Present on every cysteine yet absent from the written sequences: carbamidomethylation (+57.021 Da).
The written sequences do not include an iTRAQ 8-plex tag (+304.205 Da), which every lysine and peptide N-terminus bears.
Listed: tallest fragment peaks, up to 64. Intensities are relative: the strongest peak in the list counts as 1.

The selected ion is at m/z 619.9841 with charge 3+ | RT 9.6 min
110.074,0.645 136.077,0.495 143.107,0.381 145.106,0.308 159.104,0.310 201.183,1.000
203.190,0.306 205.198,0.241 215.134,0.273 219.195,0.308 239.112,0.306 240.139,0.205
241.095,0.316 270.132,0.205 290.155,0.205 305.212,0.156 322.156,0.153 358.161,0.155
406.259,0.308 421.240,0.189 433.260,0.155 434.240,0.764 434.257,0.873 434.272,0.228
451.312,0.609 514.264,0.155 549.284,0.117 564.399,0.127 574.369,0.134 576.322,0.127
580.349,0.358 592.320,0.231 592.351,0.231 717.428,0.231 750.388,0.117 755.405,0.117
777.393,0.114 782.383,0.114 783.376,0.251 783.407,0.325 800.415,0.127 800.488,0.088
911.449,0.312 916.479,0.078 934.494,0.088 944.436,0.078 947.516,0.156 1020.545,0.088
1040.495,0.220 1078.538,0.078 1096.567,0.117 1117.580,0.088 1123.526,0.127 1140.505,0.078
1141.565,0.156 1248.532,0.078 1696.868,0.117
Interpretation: EWYQETHEK
Posterior probability: 0.98
Modified residues: only the fixed ones; Molecular formula: C70[13C]14H124N20[15N]2O25; Precursor mass error: -11.5 ppm; Cleavages seen: 6 of 8; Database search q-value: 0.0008; Organism: Rattus norvegicus; Measured neutral mass: 1856.930 Da; Residues whose order the peaks leave open: W2-Y3, H7-E8
Peak annotations: 434.257 [b1]; 110.074 [immonium H]; 451.312 [y1]; 136.077 [immonium Y]; 783.407 [b3]; 911.449 [b4]; 406.259 [a1]; 592.351 [a2]; 717.428 [y3]; 1040.495 [b5]; 305.212 [cleaved tag]; 947.516 [y5]; 1141.565 [b6]; 1123.526 [b6-H2O]; 755.405 [a3]

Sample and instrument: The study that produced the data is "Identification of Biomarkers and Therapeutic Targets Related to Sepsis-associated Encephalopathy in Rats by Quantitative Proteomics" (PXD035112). The sample derives from Rattus norvegicus. Sample details: strain: Sprague-Dawley; material: whole brain tissue; time: 24 h after surgery; mixed groups: cecal ligation and puncture sepsis and sham surgery. Proteolysis was carried out with trypsin. The instrument was TripleTOF 5600.